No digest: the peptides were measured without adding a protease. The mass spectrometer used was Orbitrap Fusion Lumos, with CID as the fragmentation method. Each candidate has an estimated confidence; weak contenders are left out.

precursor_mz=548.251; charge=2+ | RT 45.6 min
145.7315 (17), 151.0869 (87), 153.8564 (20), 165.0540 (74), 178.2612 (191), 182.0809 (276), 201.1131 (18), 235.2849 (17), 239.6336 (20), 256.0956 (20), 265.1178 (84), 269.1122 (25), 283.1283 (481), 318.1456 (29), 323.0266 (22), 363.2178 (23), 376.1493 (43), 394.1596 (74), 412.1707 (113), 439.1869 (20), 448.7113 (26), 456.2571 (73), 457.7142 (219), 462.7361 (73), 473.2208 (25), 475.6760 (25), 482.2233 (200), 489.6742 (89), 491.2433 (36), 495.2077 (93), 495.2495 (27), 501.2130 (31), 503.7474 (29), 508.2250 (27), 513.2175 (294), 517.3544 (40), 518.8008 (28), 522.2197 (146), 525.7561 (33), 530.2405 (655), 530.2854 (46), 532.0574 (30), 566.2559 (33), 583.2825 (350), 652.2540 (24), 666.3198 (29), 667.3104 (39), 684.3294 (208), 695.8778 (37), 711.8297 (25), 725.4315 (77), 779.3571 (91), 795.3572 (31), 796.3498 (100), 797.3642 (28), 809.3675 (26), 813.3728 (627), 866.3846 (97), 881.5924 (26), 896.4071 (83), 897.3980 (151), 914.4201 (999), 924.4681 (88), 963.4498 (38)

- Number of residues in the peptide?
  The peptide is 10 residues long.

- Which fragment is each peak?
  y(1) +Y (182.0809), y(2) +T (283.1283), y(3) +E (412.1707), y(4) +T (513.2175), y(7) +GNL (797.3642), b(6) (583.2825), b(7) +T (684.3294), b(8) +E (813.3728), b(9) +T (914.4201), y(2)-H2O (265.1178), y(3)-H2O (394.1596), y(4)-H2O (495.2077), y(7)-H2O (779.3571), y(8)-H2O (866.3846), b(6)-NH3 (566.2559), b(7)-H2O (666.3198), b(8)-H2O (795.3572), b(8)-NH3 (796.3498), b(9)-H2O (896.4071), b(9)-NH3 (897.3980)

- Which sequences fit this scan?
  NPSGNLTETY (0.98)